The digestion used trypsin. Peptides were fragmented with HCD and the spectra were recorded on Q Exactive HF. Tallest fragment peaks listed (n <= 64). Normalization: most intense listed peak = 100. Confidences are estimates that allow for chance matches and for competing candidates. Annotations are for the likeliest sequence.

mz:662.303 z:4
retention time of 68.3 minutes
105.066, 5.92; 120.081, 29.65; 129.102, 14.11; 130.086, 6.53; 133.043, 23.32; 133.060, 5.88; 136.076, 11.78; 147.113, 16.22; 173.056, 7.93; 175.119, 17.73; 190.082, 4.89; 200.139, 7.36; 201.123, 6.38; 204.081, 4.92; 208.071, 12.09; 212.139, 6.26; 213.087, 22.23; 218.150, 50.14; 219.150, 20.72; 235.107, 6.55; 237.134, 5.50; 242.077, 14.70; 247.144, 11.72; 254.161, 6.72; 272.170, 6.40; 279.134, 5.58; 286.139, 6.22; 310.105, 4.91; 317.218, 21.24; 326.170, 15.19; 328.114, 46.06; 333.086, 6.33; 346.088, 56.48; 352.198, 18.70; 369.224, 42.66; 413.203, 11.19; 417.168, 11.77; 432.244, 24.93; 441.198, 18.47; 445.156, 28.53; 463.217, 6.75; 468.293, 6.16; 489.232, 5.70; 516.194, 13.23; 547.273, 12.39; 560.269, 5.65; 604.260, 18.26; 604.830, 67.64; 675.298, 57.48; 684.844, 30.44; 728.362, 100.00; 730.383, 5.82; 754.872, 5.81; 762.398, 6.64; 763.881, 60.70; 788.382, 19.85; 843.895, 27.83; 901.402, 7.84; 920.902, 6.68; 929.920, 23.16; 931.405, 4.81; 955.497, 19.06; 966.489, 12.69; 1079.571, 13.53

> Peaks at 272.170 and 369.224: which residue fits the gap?
A difference of 97.054 is observed; it matches proline (P), residue mass 97.053.

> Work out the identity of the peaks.
* 175.119 = y_1
* 272.170 = y_2
* 369.224 = y_3
* 468.293 = y_4
* 955.497 = y_9
* 604.830 = y_11++
* 684.844 = y_12++
* 728.362 = y_13++
* 763.881 = y_14++
* 843.895 = y_15++
* 901.402 = y_16++
* 929.920 = y_17++
* 213.087 = b_2
* 328.114 = b_3
* 441.198 = b_4
* 604.260 = b_5
* 675.298 = b_6
* 788.382 = b_7
* 254.161 = y_2-H2O
* 352.198 = y_3-NH3
* 754.872 = y_14-H2O++
* 310.105 = b_3-H2O
* 413.203 = a_4
* 173.056 = internal-GD
* 219.150 = internal-FV-CO
* 235.107 = internal-YA
* 247.144 = internal-FV
* 286.139 = internal-IGD
* 326.170 = internal-PDI
* 333.086 = internal-GDC[+57.0215]
* 463.217 = internal-DIYA
* 489.232 = internal-PDIY
* 560.269 = internal-PDIYA
* 120.081 = immonium F
* 133.043 = immonium C(cam)
* 136.076 = immonium Y

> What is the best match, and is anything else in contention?
DPDIYAIGDC[+57.0215]ASC[+57.0215]PRPEGGFVPPR [fairly high, 90%]

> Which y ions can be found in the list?
y1, y2, y3, y4, y9, y11, y12, y13, y14, y15, y16 and y17.

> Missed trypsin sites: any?
None.

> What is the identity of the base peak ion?
m/z 728.362 is due to y_13++, that is, the last 13 residues (SCPRPEGGFVPPR), charge 2+.

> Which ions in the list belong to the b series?
b2, b3, b4, b5, b6 and b7.